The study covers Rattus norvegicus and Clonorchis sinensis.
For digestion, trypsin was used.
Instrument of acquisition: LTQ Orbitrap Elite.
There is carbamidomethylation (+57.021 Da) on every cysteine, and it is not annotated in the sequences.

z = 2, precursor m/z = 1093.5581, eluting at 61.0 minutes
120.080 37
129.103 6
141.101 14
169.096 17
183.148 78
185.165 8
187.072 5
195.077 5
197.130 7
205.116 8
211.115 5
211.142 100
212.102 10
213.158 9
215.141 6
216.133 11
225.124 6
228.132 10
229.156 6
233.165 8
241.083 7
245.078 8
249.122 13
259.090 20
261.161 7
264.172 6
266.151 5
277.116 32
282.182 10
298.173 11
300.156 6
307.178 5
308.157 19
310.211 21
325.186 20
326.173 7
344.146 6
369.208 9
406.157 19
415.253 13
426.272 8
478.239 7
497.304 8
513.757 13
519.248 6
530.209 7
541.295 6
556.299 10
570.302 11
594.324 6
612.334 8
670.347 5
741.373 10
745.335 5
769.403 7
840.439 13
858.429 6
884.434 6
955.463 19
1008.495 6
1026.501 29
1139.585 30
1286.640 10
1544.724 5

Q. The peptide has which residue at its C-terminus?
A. Residue: serine (S).

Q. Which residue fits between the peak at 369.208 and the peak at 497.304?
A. The two peaks differ by 128.096; this matches lysine (K), residue mass 128.095.

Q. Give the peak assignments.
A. 205.12: y2 | 415.25: y4 | 169.10: b2 | 282.18: b3 | 369.21: b4 | 497.30: b5 | 612.33: b6 | 741.37: b7 | 840.44: b8 | 955.46: b9 | 1026.50: b10 | 513.76: b10^2 | 1139.59: b11 | 570.30: b11^2 | 1286.64: b12 | 1544.72: b14 | 264.17: b3-H2O | 594.32: b6-H2O | 1008.50: b10-H2O | 141.10: a2 | 298.17: int PLS | 310.21: int PLV | 325.19: int LNP | 406.16: int FEE | 541.30: int PLSKD | 120.08: immonium F

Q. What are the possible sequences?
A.
1. APLSKDEVDALFEELNPLVS	high, 99%

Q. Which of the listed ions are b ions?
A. b2, b3, b4, b5, b6, b7, b8, b9, b10, b11, b12 and b14.